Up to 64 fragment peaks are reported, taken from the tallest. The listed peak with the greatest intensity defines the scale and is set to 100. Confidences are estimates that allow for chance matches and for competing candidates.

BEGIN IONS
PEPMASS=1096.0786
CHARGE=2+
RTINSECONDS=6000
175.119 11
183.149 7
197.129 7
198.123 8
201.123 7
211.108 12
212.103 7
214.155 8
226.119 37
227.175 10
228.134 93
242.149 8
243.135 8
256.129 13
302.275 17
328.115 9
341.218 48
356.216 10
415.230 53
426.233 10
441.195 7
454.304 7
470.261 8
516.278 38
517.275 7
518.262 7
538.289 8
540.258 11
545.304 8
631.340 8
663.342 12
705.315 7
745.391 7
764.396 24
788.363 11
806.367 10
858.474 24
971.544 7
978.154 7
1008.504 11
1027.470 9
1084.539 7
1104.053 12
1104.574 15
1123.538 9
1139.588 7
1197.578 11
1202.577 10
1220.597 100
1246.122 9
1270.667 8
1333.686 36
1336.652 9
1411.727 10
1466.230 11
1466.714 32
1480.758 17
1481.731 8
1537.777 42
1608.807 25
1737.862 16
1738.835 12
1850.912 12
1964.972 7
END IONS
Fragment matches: y11+ 1220.597, b2+ 228.134, y4+ 415.230, b3+ 341.218, y14+ 1537.777, y5+ 516.278, y12+ 1333.686, y15+ 1608.807, y7+ 764.396, b8+ 858.474, y13+ 1480.758, y16+ 1737.862, b2-NH3+ 211.108, y6+ 663.342, y17+ 1850.912, y9+ 1008.504, y11-H2O+ 1202.577, IL internal 227.175, ILE internal 356.216, y10+ 1123.538, QI-CO internal 214.155, LE internal 243.135, QI internal 242.149, b4+ 454.304, PN internal 212.103, b9+ 971.544
Match: VQILEAGFLPDMITFTPNGK (prob. 0.99)
Chemical formula: C101H159N23O29S | Matched intensity: 62% | Protein match: Alkaline phosphatase (Esi_0016_0048, D7FLI4) | Protein positions: 108-127 | Organism: Ectocarpus siliculosus | Termini: one end was not made by the enzyme | Residues whose order the peaks leave open: V1-Q2, M12-I13, P17-K20

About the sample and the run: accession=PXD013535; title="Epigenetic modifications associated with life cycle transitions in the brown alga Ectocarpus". Biological source: Ectocarpus siliculosus. Sample details: strain: Ec32; material: histones from isolated nuclei; extract: acid-extracted histones, SDS-PAGE gel band, protease digest. Cleavage enzyme: trypsin. These are HCD spectra acquired on Q Exactive HF-X.